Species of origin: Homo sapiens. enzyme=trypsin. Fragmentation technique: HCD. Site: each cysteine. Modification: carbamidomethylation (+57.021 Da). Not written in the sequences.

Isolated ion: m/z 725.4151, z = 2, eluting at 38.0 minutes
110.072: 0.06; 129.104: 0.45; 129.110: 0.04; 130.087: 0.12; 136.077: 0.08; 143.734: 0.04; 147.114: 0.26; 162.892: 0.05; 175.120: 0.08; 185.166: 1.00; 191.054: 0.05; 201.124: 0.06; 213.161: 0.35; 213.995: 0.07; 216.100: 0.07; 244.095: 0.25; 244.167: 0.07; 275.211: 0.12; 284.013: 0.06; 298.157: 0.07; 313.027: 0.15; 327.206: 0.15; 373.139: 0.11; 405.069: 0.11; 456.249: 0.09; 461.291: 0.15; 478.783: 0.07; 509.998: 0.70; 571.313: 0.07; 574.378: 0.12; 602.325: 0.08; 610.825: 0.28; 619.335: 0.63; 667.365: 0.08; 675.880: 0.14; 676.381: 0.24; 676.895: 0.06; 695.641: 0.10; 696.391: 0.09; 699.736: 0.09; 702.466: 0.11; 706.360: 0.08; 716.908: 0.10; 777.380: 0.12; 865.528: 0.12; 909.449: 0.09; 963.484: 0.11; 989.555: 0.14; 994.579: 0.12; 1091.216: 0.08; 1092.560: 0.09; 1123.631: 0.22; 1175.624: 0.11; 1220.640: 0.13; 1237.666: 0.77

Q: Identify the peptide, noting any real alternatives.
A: VINEEYKIWKK
Confidence in the match: confident
Not ruled out: nothing close

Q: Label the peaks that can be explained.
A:
  129.10 y1-H2O
  130.09 y1-NH3
  136.08 imm Y
  147.11 y1
  185.17 a2
  213.16 b2
  216.10 int. NE-CO
  244.10 int. NE
  275.21 y2
  327.21 b3
  373.14 int. NEE
  456.25 b4
  461.29 y3
  574.38 y4
  610.83 y9-NH3^2+
  619.34 y9^2+
  667.37 y10-NH3^2+
  675.88 y10^2+
  702.47 y5
  716.91 precursor-NH3^2+
  865.53 y6
  994.58 y7
  1123.63 y8
  1175.62 b9
  1220.64 y9-NH3
  1237.67 y9